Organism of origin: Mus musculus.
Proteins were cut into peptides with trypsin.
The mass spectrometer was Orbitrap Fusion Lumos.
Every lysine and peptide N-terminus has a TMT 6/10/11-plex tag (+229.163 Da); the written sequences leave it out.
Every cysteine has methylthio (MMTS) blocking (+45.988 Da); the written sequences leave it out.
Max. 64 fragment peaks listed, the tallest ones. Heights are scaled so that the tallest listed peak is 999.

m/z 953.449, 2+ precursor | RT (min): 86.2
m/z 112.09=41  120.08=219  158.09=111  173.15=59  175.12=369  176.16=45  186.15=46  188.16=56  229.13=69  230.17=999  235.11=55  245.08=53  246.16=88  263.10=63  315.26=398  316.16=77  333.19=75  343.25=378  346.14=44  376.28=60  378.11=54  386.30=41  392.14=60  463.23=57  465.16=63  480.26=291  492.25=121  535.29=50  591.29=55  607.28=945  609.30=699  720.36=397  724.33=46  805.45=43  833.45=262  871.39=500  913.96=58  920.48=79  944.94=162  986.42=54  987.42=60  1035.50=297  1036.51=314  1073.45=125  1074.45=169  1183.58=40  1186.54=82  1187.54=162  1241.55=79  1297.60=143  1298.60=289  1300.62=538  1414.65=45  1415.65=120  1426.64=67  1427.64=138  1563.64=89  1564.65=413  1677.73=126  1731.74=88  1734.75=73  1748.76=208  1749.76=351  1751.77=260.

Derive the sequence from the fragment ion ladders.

The precursor m/z of 953.449 at charge 2+ translates to a neutral mass of 1904.883 Da.

From a start of water plus a proton (19.018), the y ions read from the C-terminal end:
y1 175.12: +156.10 = R
y2 246.16: +71.04 = A
y3 333.19: +87.03 = S
y4 480.26: +147.07 = F
y5 609.30: +129.04 = E
y6 724.33: +115.03 = D
y7 871.39: +147.06 = F
y8 986.42: +115.03 = D
y9 1073.45: +87.03 = S
y10 1186.54: +113.09 = L/I
y12 1414.65: +228.11 = a gap, perhaps D + L/I, or E + V, or M + P
y13 1563.64: +148.99 = C(+45.99)
Last y ion to MH+: 342.25 = L/I with the terminal +229.16

b fragments, read from the N-terminus, starting with one proton (1.007):
b1 343.25: +342.24 = L/I with the terminal +229.16
b2 492.25: +149.00 = C(+45.99)
b3 607.28: +115.03 = D
b4 720.36: +113.08 = L/I
b5 833.45: +113.09 = L/I
b6 920.48: +87.03 = S
b7 1035.50: +115.02 = D
b9 1297.60: +262.10 = a gap, perhaps C(+45.99) + L/I, or D + F, or M + M
b10 1426.64: +129.04 = E

Match: ICDLLSDFDEFSAR, calculated mass 1904.885 Da. The ladders do not distinguish L from I.

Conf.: 99%
What each peak is:
| m/z | ion |
|---|---|
| 175.12 | y1 |
| 246.16 | y2 |
| 333.19 | y3 |
| 480.26 | y4 |
| 609.30 | y5 |
| 724.33 | y6 |
| 871.39 | y7 |
| 986.42 | y8 |
| 1073.45 | y9 |
| 1186.54 | y10 |
| 1414.65 | y12 |
| 1563.64 | y13 |
| 343.25 | b1 |
| 492.25 | b2 |
| 607.28 | b3 |
| 720.36 | b4 |
| 833.45 | b5 |
| 920.48 | b6 |
| 1035.50 | b7 |
| 1297.60 | b9 |
| 1426.64 | b10 |
| 158.09 | y1-NH3 |
| 229.13 | y2-NH3 |
| 316.16 | y3-NH3 |
| 463.23 | y4-NH3 |
| 591.29 | y5-H2O |
| 315.26 | a1 |
| 805.45 | a5 |
| 944.94 | parent-NH3^2 |
| 235.11 | int FS |
| 245.08 | int DE |
| 263.10 | int DF |
| 378.11 | int CDL |
| 392.14 | int FDE |
| 465.16 | int SDFD |
| 112.09 | Imm-R-NH3 |
| 120.08 | Imm-F |
| 230.17 | intact tag |
| 987.42 | y8 isotope |
| 1036.51 | b7 isotope |